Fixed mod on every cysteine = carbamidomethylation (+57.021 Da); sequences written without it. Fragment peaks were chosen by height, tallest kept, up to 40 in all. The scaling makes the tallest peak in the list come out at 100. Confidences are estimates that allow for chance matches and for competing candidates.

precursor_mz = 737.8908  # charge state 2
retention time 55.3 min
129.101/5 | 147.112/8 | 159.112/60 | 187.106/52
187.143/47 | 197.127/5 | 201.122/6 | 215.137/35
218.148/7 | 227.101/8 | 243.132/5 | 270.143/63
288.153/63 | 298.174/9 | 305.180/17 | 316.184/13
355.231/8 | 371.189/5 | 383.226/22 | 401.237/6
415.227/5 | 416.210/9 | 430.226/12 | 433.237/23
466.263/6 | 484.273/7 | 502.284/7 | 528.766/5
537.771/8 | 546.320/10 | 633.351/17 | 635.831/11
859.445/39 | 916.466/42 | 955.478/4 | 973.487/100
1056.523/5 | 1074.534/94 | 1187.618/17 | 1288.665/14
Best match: SVTLTGGPESIQSAK
ID confidence: 99%
Molecular formula: C62H107N17O24 | Error: -0.3 ppm | Share of listed intensity explained: 97% | Cleavages seen: 12 of 14 | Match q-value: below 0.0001 | Source protein: Far upstream element (FUSE) binding protein 1 (FUBP1, A0A671VBB2) | Position in protein: 162-176 | Observed mass: 1473.767 Da
Ions assigned:
129.101 → y1-H2O
147.112 → y1
159.112 → a2
187.106 → b2
187.143 → internal-TL-CO
197.127 → internal-TL-H2O
201.122 → y2-NH3
215.137 → internal-TL
218.148 → y2
227.101 → internal-PE
270.143 → b3-H2O
288.153 → b3
298.174 → internal-TLT-H2O
305.180 → y3
316.184 → internal-TLT
383.226 → b4-H2O
401.237 → b4
415.227 → y4-H2O
416.210 → y4-NH3
430.226 → y8++
433.237 → y4
484.273 → b5-H2O
502.284 → b5
528.766 → y11-H2O++
537.771 → y11++
546.320 → y5
633.351 → y6
635.831 → y13-H2O++
859.445 → y8
916.466 → y9
955.478 → y10-H2O
973.487 → y10
1056.523 → y11-H2O
1074.534 → y11
1187.618 → y12
1288.665 → y13

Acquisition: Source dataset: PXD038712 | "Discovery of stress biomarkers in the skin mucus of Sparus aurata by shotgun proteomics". Source organism: Sparus aurata. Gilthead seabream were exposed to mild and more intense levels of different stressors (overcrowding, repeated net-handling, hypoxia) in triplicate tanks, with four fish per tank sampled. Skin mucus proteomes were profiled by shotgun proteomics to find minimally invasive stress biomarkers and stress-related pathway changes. Peptides were generated by digestion with trypsin. These spectra were measured on Q Exactive.